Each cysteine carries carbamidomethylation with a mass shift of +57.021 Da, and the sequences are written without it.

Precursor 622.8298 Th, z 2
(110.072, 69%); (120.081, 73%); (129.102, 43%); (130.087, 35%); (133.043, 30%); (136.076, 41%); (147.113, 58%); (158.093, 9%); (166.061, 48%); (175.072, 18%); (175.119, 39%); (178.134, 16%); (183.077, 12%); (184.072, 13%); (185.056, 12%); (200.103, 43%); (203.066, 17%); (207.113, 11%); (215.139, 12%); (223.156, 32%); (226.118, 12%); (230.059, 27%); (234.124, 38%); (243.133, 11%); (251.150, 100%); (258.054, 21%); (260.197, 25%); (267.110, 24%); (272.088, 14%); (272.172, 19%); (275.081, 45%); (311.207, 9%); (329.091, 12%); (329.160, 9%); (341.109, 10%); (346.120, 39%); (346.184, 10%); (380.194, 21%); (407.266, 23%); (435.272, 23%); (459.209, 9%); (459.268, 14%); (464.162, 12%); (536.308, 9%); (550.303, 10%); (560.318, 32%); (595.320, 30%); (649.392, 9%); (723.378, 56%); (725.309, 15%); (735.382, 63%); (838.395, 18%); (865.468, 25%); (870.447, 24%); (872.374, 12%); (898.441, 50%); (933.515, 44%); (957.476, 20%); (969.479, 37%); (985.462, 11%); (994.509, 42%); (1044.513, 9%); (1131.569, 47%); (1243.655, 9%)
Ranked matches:
  LHESELEFLK, 0.99
Theoretical neutral mass: 1243.6449 Da | Precursor error: +0.2 ppm | Bonds covered: 8 of 9 | Observed mass: 1243.645 Da | Order not shown by the fragments: S4-E5
Peak identities:
y1	147.11
y2	260.20
y3	407.27
y4	536.31
y5	649.39
y7	865.47
y8	994.51
y9	1131.57
b2	251.15
b3	380.19
b7	838.40
b8	985.46
y1-H2O	129.10
y1-NH3	130.09
a2	223.16
internal-ESEL	459.21
imm H	110.07
imm F	120.08

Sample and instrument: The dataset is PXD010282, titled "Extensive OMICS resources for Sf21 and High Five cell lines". Species listed for the study: Spodoptera frugiperda and Trichoplusia ni. Protease for the digest: trypsin. The software merged each recognised isotope cluster into one peak at charge 1.